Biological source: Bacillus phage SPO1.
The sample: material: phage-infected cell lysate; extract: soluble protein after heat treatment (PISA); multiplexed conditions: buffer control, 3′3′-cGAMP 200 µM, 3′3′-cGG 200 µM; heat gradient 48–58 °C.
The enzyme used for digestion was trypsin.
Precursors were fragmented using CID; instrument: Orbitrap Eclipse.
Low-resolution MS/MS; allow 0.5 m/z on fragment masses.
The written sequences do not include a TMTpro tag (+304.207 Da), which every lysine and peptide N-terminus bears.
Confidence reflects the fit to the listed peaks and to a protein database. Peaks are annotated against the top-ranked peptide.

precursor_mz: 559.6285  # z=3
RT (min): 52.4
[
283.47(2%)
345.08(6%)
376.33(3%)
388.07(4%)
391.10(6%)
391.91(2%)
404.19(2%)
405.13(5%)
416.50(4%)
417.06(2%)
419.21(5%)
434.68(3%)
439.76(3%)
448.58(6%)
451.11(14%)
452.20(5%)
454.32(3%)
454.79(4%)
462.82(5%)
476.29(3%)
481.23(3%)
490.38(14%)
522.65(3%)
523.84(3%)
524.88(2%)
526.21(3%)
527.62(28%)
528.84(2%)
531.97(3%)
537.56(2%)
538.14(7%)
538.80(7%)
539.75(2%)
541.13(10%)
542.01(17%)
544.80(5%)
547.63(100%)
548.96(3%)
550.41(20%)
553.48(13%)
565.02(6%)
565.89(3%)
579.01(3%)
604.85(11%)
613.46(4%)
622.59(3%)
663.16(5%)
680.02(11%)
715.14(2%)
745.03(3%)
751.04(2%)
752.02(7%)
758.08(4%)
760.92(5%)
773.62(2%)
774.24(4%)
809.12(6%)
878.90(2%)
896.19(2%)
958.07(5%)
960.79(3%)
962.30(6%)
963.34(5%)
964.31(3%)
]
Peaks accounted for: 451.11 [y1], 452.20 [y1 isotope], 490.38 [b7-18^2+ or b7-17^2+], 527.62 [y7-18^2+], 547.63 [b8-18^2+], 553.48 [parent-18^3+], 604.85 [b3 or b9-18^2+], 680.02 [y3], 752.02 [b4], 809.12 [b5], 896.19 [b6]
Plausible peptides:
#1 ENGFGSTDNK [99%]
Precursor error: -1.5 ppm
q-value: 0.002
Cleavage: one end was not made by the enzyme
Residues whose order the peaks leave open: E1-F4, D8-N9